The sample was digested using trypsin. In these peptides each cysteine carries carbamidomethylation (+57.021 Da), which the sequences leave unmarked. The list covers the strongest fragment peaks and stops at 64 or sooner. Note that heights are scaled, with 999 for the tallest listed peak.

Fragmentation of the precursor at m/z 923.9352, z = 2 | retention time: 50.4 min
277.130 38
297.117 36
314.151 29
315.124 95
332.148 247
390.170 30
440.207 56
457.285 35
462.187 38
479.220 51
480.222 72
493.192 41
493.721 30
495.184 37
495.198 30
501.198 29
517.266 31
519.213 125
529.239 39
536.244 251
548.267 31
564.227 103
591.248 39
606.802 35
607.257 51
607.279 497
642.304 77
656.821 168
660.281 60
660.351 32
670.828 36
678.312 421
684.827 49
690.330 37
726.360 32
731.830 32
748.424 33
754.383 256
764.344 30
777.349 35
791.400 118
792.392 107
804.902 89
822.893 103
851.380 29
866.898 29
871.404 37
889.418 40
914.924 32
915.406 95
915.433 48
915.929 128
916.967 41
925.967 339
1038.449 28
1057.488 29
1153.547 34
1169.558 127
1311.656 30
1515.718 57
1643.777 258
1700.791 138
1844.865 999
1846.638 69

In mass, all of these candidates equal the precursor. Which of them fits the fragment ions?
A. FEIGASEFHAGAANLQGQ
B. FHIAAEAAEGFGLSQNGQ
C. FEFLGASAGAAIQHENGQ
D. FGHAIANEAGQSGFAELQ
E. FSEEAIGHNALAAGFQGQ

The answer is E, FSEEAIGHNALAAGFQGQ.

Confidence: 99%
Peaks accounted for:
315.124	y3-NH3
479.220	y4
493.192	b4
519.213	y5-NH3
536.244	y5
564.227	b5
607.279	y6
678.312	y7
684.827	b14++
791.400	y8
871.404	b8
914.924	p-H2O++
915.433	p-NH3++
1038.449	b10-H2O
1153.547	y12-NH3
1169.558	b11
1515.718	b15
1643.777	b16
1700.791	b17